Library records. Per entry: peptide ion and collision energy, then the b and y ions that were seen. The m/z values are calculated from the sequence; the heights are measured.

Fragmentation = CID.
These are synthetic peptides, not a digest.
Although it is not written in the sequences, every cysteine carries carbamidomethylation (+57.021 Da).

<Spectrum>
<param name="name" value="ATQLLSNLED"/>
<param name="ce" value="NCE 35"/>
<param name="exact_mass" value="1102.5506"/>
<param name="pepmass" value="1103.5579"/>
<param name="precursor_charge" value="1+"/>
<mz>414.2347 527.3188 577.2464 614.3508 690.3304 728.3937 803.4146 841.4778 931.4731 970.5204 1032.5208</mz>
<relInt>5 17 2 9 12 18 12 100 10 80 11</relInt>
<assignment>"b4" "b5" "y5" "b6" "y6" "b7" "y7" "b8" "y8" "b9" "y9"</assignment>
</Spectrum>

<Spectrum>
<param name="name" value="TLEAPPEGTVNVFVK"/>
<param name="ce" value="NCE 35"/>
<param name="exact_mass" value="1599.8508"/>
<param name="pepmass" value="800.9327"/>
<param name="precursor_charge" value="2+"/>
<mz>344.1816 393.2496 415.2187 512.2715 545.3006 593.8270 606.3610 629.3455 693.8668 738.3668 863.4985 1089.5939 1186.6466 1208.6157 1257.6837 1386.7263 1454.7526</mz>
<relInt>4 3 10 2 1 100 1 14 7 2 4 9 58 4 7 2 2</relInt>
<assignment>"b3" "y3" "b4" "b5" "y10++" "y11++" "y5" "y12++" "y13++" "b7" "y8" "y10" "y11" "b12" "y12" "y13" "b14"</assignment>
</Spectrum>

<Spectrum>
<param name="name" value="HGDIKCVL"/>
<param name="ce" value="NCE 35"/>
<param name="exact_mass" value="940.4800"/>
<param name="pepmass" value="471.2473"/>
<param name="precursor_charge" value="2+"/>
<mz>195.0876 231.1703 260.1516 276.1505 310.1146 316.6936 356.1658 374.2071 391.2010 402.7178 405.7000 423.1987 519.2960 551.2936 632.3800 711.3243 747.4069 804.4284 810.3927</mz>
<relInt>4 5 10 1 10 1 13 4 44 1 100 18 3 19 7 3 4 8 2</relInt>
<assignment>"b2" "y2" "y4++" "b5++" "b3" "y5++" "b6++" "y6++" "y3" "y7++" "b7++" "b4" "y4" "b5" "y5" "b6" "y6" "y7" "b7"</assignment>
</Spectrum>

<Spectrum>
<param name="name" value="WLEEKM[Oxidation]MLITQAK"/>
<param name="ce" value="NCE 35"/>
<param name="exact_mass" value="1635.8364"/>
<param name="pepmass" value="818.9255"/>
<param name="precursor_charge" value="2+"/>
<mz>300.1707 346.2085 429.2133 447.2562 540.3012 558.2559 560.3402 595.8010 604.8225 669.3438 673.4243 686.3508 710.3542 725.8859 745.8727 804.4648 951.5002 964.4267 1077.5107 1079.5951 1190.5948 1208.6377 1291.6425 1337.6803 1419.7010 1490.7382</mz>
<relInt>25 17 33 100 8 42 67 8 25 75 50 33 17 33 25 50 67 17 25 58 75 50 17 33 17 17</relInt>
<assignment>"b2" "y3" "b3" "y4" "y9++" "b4" "y5" "b9++" "y10++" "y11++" "y6" "b5" "b11++" "y12++" "b12++" "y7" "y8" "b7" "b8" "y9" "b9" "y10" "b10" "y11" "b11" "b12"</assignment>
</Spectrum>

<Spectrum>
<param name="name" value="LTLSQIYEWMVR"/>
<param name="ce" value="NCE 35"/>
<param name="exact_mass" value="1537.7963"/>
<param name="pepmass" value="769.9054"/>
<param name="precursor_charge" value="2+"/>
<mz>274.1874 405.2278 415.2551 442.2102 498.7522 543.3137 562.7815 591.3072 606.2975 656.3978 662.8395 713.3634 720.3497 819.4611 883.4131 948.5037 996.4971 1124.5558 1134.5830 1211.5878 1265.6234 1324.6719 1364.6919</mz>
<relInt>9 17 9 23 14 29 3 66 31 63 46 29 77 17 100 20 51 20 11 23 9 9 6</relInt>
<assignment>"y2" "y3" "b4" "y6++" "y7++" "b5" "y8++" "y4" "y9++" "b6" "y10++" "y11++" "y5" "b7" "y6" "b8" "y7" "y8" "b9" "y9" "b10" "y10" "b11"</assignment>
</Spectrum>

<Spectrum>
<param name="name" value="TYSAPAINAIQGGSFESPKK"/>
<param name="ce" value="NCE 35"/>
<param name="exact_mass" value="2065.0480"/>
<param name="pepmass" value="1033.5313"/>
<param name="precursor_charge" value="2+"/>
<mz>352.1503 372.2605 423.1874 459.2926 588.3351 589.3142 591.2773 624.8328 681.8542 704.3614 735.4036 738.3963 773.9149 818.4043 822.4356 857.9598 879.4570 889.4414 901.4758 936.4785 960.4785 983.0074 1002.5255 1064.5371 1130.5841 1177.6212 1187.6055 1244.6270 1248.6583 1362.7012 1475.7853 1546.8224 1607.7700 1643.8751 1694.8020 1714.9122 1801.9443</mz>
<relInt>2 5 2 12 4 1 3 1 2 3 5 4 2 2 100 28 8 4 42 38 2 2 9 22 4 25 2 1 20 52 11 4 6 28 3 2 1</relInt>
<assignment>"b3" "y3" "b4" "y4" "y5" "y11++" "b6" "y12++" "y13++" "b7" "y6" "y14++" "y15++" "b8" "y7" "y17++" "y8" "b9" "y18++" "y9" "b19++" "y19++" "b10" "y10" "b11" "y11" "b12" "b13" "y12" "y13" "y14" "y15" "b16" "y16" "b17" "y17" "y18"</assignment>
</Spectrum>

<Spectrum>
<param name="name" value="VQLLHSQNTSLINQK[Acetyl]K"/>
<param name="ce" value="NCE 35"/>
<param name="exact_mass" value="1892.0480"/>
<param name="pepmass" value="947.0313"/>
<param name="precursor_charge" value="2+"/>
<mz>317.2183 341.2183 445.2769 454.3024 460.7511 544.3090 559.3198 591.3613 611.3329 651.8542 667.8750 672.4039 678.3933 720.3837 724.8964 776.9257 785.4880 788.9257 806.4519 833.4678 872.5200 873.9785 897.4971 920.4948 973.5677 1021.5425 1087.6106 1108.5746 1215.6692 1221.6586 1302.7012 1334.7427 1439.7601 1448.7856 1552.8442 1576.8442 1665.9282 1746.9497</mz>
<relInt>13 16 5 5 2 1 53 36 2 2 2 31 13 48 3 25 14 10 14 40 27 27 4 22 16 10 25 9 28 27 100 77 58 19 9 13 5 3</relInt>
<assignment>"y2" "b3" "y3" "b4" "b8++" "y9++" "y4" "b5" "b11++" "y11++" "b12++" "y5" "b6" "y12++" "b13++" "y13++" "y6" "b14++" "b7" "y14++" "y7" "b15++" "y15++" "b8" "y8" "b9" "y9" "b10" "y10" "b11" "y11" "b12" "y12" "b13" "y13" "b14" "y14" "b15"</assignment>
</Spectrum>

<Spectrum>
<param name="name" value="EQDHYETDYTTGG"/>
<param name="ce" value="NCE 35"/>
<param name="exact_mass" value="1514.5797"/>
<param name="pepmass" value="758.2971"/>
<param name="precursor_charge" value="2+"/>
<mz>234.1084 258.1085 335.1561 452.1776 498.2195 509.6911 510.1943 572.2331 591.2227 613.2464 641.7466 692.2704 693.7759 714.2941 720.7811 802.3002 903.3479 1006.4000 1018.3748 1181.4382 1282.4858</mz>
<relInt>12 3 21 6 21 6 6 12 21 26 26 100 21 41 71 21 24 9 47 74 68</relInt>
<assignment>"y3" "b2" "y4" "b7++" "y5" "b8++" "b4" "y10++" "b9++" "y6" "b10++" "b11++" "y12++" "y7" "b12++" "b6" "b7" "y9" "b8" "b9" "b10"</assignment>
</Spectrum>

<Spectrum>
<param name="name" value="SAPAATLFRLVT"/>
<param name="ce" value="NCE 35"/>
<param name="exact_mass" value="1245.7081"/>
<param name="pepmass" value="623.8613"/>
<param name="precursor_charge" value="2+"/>
<mz>219.1339 398.2034 458.2560 488.3191 499.2511 514.7980 544.8268 564.3322 612.3351 635.3875 748.4716 759.4036 849.5193 915.5047 920.5564 1028.5887 1127.6571</mz>
<relInt>1 2 8 4 2 30 34 100 3 9 3 2 4 6 1 19 2</relInt>
<assignment>"y2" "b5" "b9++" "y4" "b6" "b10++" "y10++" "b11++" "b7" "y5" "y6" "b8" "y7" "b9" "y8" "b10" "b11"</assignment>
</Spectrum>

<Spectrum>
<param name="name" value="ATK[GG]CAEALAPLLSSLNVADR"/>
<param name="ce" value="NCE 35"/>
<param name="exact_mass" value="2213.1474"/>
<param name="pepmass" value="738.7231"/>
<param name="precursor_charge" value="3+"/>
<mz>290.1459 344.1928 361.1830 415.2299 423.6924 431.2249 460.2514 480.2344 487.7669 515.7529 564.2793 574.2944 575.2606 592.8353 620.8214 628.3539 646.2977 677.3634 684.8959 687.3784 720.4145 720.8794 764.3954 774.4105 775.3403 784.9358 820.9374 846.3774 861.4424 877.9589 900.4697 927.4931 959.4615 963.0117 974.5266 1020.5251 1021.5386 1030.4987 1072.0624 1087.6106 1184.6633 1240.6354 1255.7004 1353.7195</mz>
<relInt>23 3 25 3 2 2 18 12 4 23 8 95 31 100 24 20 5 56 6 64 4 64 15 52 28 3 52 10 96 26 3 49 32 39 26 9 13 88 3 4 36 4 3 1</relInt>
<assignment>"y2" "y6++" "y3" "b3" "b7++" "y8++" "y4" "b8++" "y9++" "b9++" "b10++" "y5" "b4" "y11++" "b11++" "y12++" "b5" "b12++" "y13++" "y6" "y14++" "b13++" "b14++" "y7" "b6" "y15++" "b15++" "b7" "y8" "b16++" "y17++" "b17++" "b8" "b18++" "y9" "b19++" "y18++" "b9" "y19++" "y10" "y11" "b11" "y12" "b12"</assignment>
</Spectrum>

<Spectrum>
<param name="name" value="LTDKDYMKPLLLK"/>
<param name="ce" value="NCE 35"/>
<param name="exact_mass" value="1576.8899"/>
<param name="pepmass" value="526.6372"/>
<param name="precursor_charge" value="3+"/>
<mz>187.1441 215.1390 243.6861 260.1969 292.2125 330.1660 356.2600 373.2809 421.7802 458.2609 486.3650 498.2469 503.3119 546.7733 560.8254 573.2878 583.4178 603.3154 624.8729 659.8574 682.3864 711.5127 716.3994 732.9102 736.3512 842.5532 867.3917 995.4866 1005.6165 1120.6434 1318.7075</mz>
<relInt>6 11 5 4 9 2 4 3 2 4 4 10 86 1 6 31 66 2 26 9 100 14 18 83 8 3 28 6 2 2 2</relInt>
<assignment>"y3++" "b2" "y4++" "y2" "y5++" "b3" "y6++" "y3" "y7++" "b4" "y4" "b8++" "y8++" "b9++" "y9++" "b5" "y5" "b10++" "y10++" "b11++" "y11++" "y6" "b12++" "y12++" "b6" "y7" "b7" "b8" "y8" "y9" "b11"</assignment>
</Spectrum>

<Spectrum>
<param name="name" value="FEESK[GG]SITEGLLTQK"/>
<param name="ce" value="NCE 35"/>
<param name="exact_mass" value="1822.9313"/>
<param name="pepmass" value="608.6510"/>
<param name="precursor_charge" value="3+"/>
<mz>245.1552 275.1714 277.1183 301.6972 330.2080 376.2191 394.7292 406.1609 411.6851 445.2531 468.2271 489.3031 493.1929 501.7951 518.7509 545.3112 583.2722 602.3872 659.4086 666.3801 668.3250 709.8961 724.8670 735.3308 774.4174 775.3909 788.4512 822.3628 838.9387 839.4202 889.4989 935.4469 1002.5830 1036.4945 1089.6150 1222.5586 1335.6427</mz>
<relInt>1 4 32 2 3 51 4 16 1 47 15 41 10 5 17 8 31 15 100 9 22 28 22 13 57 67 43 9 6 16 65 25 2 7 3 2 1</relInt>
<assignment>"y4++" "y2" "b2" "y5++" "y6++" "y3" "y7++" "b3" "b6++" "y8++" "b7++" "y4" "b4" "y9++" "b8++" "y10++" "b9++" "y5" "y6" "y11++" "b11++" "y12++" "b12++" "b5" "y13++" "b13++" "y7" "b6" "y14++" "b14++" "y8" "b7" "y9" "b8" "y10" "b10" "b11"</assignment>
</Spectrum>

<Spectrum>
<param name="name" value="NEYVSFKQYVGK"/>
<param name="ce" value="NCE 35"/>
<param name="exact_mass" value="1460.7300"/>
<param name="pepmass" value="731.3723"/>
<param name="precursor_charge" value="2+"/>
<mz>244.0928 303.2027 361.7134 407.1561 466.2660 478.7636 506.2245 528.2979 580.2745 593.2566 594.3246 609.8295 658.3195 674.3508 722.4196 740.3250 868.4199 869.4880 956.5200 996.4785 1055.5884 1159.5419 1218.6517 1258.6102 1315.6317</mz>
<relInt>9 6 2 57 11 9 7 7 1 3 15 84 2 9 60 2 2 25 100 9 47 8 22 19 4</relInt>
<assignment>"b2" "y3" "y6++" "b3" "y4" "y8++" "b4" "y9++" "b9++" "b5" "y5" "y10++" "b11++" "y11++" "y6" "b6" "b7" "y7" "y8" "b8" "y9" "b9" "y10" "b10" "b11"</assignment>
</Spectrum>

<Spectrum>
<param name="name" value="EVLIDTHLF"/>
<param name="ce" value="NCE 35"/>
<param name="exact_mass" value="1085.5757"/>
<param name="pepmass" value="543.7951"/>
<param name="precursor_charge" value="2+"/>
<mz>166.0863 229.1183 279.1703 342.2024 373.1976 404.7136 416.2292 429.7396 455.2864 461.2556 479.2738 517.2769 570.3134 632.3038 745.3879 808.4199 858.4720 921.5040</mz>
<relInt>19 6 1 6 1 1 3 16 4 17 4 14 1 100 23 1 19 6</relInt>
<assignment>"y1" "b2" "y2" "b3" "y6++" "b7++" "y3" "y7++" "b4" "b8++" "y8++" "y4" "b5" "y5" "y6" "b7" "y7" "b8"</assignment>
</Spectrum>